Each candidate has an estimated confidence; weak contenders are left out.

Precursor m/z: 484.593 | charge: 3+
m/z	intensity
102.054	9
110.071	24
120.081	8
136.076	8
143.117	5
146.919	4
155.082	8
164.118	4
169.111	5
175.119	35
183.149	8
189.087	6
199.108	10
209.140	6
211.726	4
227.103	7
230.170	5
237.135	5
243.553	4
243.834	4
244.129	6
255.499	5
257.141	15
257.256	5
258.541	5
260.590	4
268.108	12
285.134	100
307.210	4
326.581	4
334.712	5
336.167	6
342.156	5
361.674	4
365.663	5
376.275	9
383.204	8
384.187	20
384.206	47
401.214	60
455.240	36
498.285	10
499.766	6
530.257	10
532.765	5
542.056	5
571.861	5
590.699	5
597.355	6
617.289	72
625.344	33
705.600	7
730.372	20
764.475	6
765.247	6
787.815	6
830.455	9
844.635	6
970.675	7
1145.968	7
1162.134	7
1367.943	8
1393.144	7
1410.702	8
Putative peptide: FHVAIGPISEPER (prob. 0.99)
PTMs: none; Formula: C66H102N18O19; Matched intensity: 68%; Backbone bonds with an ion: 9 of 12; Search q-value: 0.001; Organism: Mytilus galloprovincialis; Order not fixed by the main ion series: F1-H2, I5-G6, P11-E12
Annotation:
102.054	9	E immonium
110.071	24	H immonium
120.081	8	F immonium
136.076	8	none
143.117	5	none
146.919	4	none
155.082	8	int. GP
164.118	4	none
169.111	5	none
175.119	35	y1
183.149	8	none
189.087	6	none
199.108	10	int. EP-CO
209.140	6	int. HV-CO
211.726	4	none
227.103	7	int. EP
230.170	5	none
237.135	5	int. HV
243.553	4	none
243.834	4	none
244.129	6	none
255.499	5	none
257.141	15	a2
257.256	5	none
258.541	5	none
260.590	4	none
268.108	12	none
285.134	100	b2
307.210	4	none
326.581	4	none
334.712	5	none
336.167	6	none
342.156	5	none
361.674	4	none
365.663	5	none
376.275	9	none
383.204	8	y3-H2O
384.187	20	y3-NH3
384.206	47	b3
401.214	60	y3
455.240	36	b4
498.285	10	none
499.766	6	none
530.257	10	y4
532.765	5	none
542.056	5	none
571.861	5	none
590.699	5	none
597.355	6	a6
617.289	72	y5
625.344	33	b6
705.600	7	none
730.372	20	y6
764.475	6	none
765.247	6	none
787.815	6	none
830.455	9	none
844.635	6	none
970.675	7	none
1145.968	7	none
1162.134	7	none
1367.943	8	none
1393.144	7	none
1410.702	8	none

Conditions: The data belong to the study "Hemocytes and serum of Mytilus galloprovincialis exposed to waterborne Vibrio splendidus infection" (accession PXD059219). Species: Mytilus galloprovincialis. The sample: run type: fraction series; material: hemocytes; tmt mix: 5 control and 5 Vibrio splendidus infected pools; fraction: high pH fraction 3. Protein digestion was performed with trypsin. Run on LTQ Orbitrap Elite.